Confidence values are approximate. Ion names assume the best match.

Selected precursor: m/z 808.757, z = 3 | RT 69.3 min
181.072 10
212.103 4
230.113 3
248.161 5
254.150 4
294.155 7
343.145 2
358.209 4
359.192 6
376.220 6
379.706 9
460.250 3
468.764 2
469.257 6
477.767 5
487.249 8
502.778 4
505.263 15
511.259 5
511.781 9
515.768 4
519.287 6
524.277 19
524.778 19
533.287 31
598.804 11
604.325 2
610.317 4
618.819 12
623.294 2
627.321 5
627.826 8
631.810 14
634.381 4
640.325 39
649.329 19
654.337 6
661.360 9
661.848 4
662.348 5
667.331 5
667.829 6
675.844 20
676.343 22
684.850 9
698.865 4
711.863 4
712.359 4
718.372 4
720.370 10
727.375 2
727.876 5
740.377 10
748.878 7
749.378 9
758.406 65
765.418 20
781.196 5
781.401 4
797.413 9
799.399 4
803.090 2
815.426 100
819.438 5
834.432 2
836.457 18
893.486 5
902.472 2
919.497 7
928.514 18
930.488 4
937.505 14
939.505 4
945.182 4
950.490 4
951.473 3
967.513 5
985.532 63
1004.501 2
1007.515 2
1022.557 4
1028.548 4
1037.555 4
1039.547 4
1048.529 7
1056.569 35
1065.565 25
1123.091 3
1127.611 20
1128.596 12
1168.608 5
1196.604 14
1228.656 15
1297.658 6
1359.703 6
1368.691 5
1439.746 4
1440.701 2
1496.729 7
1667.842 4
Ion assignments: 181.07 is b1, 212.10 is internal-GPG, 230.11 is internal-TQ, 248.16 is y2, 254.15 is internal-PGV, 294.16 is b2, 358.21 is y3-H2O, 359.19 is y3-NH3, 376.22 is y3, 379.71 is y7²⁺, 460.25 is b8-H2O²⁺, 469.26 is b8²⁺, 487.25 is y4-H2O, 505.26 is y4, 524.28 is b9-H2O²⁺, 524.78 is b9-NH3²⁺, 533.29 is b9²⁺, 598.80 is b10²⁺, 604.33 is y5, 634.38 is b5, 640.33 is b11-H2O²⁺, 649.33 is b11²⁺, 661.36 is y6, 675.84 is b12-H2O²⁺, 676.34 is b12-NH3²⁺, 684.85 is b12²⁺, 711.86 is b13-NH3²⁺, 712.36 is b13-NH3²⁺ isotope, 720.37 is b13²⁺, 748.88 is b14²⁺, 749.38 is b14²⁺ isotope, 758.41 is y7, 765.42 is b6, 797.41 is y8-H2O, 803.09 is p-NH3³⁺, 815.43 is y8, 819.44 is b7-NH3, 836.46 is b7, 919.50 is b8-H2O, 928.51 is y9, 937.51 is b8, 967.51 is y10-H2O, 985.53 is y10, 1039.55 is y11-NH3, 1048.53 is b9-NH3, 1056.57 is y11, 1065.57 is b9, 1127.61 is y12, 1168.61 is a10, 1196.60 is b10, 1228.66 is y13, 1297.66 is b11, 1359.70 is y14, 1368.69 is b12, 1439.75 is b13
Sequence: [+43.0058]-HLARLMATQMTAAGLGPGVEQTK
Confidence: secure
Alternative assignments: -
PTMs: carbamylation on the N-terminus
Molecular formula: C102H174N32O32S2
Explained intensity: 79%
Measured neutral mass: 2423.249 Da
Residues the ladder does not order: A3-L5, T22-K23

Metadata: Species sampled: Homo sapiens. The protease here was trypsin. These are HCD spectra.